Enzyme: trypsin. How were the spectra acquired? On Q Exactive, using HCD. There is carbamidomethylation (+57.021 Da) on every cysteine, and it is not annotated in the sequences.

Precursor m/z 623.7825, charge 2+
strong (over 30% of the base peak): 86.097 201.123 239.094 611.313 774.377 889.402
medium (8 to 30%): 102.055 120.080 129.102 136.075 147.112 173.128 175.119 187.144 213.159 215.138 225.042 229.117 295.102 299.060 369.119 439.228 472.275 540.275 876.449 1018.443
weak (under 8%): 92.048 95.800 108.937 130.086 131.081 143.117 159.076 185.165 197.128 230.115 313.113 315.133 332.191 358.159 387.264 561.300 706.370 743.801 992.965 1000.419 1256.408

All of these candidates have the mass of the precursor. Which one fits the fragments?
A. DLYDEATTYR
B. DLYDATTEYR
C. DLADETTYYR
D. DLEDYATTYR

D.

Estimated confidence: 0.99
Explained peaks: L/I immonium = 86.097; E immonium = 102.055; Y immonium = 136.075; y(1) = 175.119; a(2) = 201.123; b(2) = 229.117; b(3) = 358.159; y(3) = 439.228; y(4) = 540.275; y(5) = 611.313; y(6) = 774.377; y(7) = 889.402; y(8) = 1018.443